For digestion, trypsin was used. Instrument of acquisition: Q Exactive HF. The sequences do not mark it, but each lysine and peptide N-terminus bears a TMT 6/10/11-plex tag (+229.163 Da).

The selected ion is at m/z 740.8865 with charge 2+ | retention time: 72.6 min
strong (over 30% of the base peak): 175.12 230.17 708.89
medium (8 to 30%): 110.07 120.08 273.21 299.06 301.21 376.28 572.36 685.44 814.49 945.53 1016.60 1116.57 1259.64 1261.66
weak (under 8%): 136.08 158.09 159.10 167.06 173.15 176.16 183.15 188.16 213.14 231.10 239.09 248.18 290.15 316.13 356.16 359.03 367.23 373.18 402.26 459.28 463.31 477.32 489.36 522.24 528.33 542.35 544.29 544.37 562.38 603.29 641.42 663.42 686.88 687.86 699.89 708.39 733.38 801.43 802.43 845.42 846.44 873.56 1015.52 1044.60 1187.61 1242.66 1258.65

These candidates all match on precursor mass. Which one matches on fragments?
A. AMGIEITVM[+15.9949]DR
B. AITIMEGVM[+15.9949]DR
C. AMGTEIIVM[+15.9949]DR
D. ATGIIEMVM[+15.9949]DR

D = ATGIIEMVM[+15.9949]DR.

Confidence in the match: near certain
Peak assignments:
  158.09 y1-NH3
  175.12 y1
  230.17 intact tag
  273.21 a1
  290.15 y2
  301.21 b1
  373.18 y3-CH4SO
  402.26 b2
  459.28 b3
  544.37 a4
  572.36 b4
  603.29 y5-CH4SO
  685.44 b5
  708.89 prec-CH4SO²⁺
  814.49 b6
  845.42 y7-CH4SO
  945.53 b7
  1015.52 y9-CH4SO
  1016.60 a8
  1044.60 b8
  1116.57 y10-CH4SO
  1242.66 b10-CH4SO
Apparently also in the isolation window: QADLSGITEEAPLTVSK/3 at m/z 739.75, with y1 376.28, y2 463.31, b3 544.29, y3 562.38, y4 663.42, b6 801.43, y6 873.56